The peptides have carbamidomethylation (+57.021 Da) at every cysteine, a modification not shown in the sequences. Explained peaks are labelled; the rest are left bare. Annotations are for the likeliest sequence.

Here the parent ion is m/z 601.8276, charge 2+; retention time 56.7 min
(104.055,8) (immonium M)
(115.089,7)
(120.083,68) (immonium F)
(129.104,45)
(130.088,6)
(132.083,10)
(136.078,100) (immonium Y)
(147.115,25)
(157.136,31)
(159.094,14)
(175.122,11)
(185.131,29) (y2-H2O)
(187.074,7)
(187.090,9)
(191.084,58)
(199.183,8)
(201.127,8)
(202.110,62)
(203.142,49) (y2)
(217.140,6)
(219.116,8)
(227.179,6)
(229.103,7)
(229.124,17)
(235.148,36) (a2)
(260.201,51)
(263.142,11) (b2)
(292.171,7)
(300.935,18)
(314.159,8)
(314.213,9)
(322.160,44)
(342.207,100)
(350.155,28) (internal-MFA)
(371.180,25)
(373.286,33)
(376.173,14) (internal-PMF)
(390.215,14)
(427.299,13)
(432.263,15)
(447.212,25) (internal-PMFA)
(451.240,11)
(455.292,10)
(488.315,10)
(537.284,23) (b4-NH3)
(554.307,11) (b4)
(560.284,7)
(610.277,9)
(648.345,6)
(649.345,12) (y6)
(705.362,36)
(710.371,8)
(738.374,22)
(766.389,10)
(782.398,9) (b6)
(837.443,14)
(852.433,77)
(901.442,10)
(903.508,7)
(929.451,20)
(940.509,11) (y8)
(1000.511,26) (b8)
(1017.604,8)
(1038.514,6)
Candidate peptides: {"VYKYPMFALA": "moderate"}
Observed mass: 1201.641 Da

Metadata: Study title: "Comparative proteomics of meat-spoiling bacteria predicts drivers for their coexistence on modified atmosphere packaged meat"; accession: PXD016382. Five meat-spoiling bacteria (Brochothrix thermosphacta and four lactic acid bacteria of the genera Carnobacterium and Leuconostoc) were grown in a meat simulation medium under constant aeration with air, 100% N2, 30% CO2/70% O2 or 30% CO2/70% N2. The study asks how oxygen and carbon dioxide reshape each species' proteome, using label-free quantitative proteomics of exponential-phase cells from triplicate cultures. Sample conditions: material: bacterial cells; medium: meat simulation medium; time: exponential growth phase. The peptides come from proteins digested with trypsin. The instrument in this experiment was Q Exactive HF-X; ions were fragmented by HCD.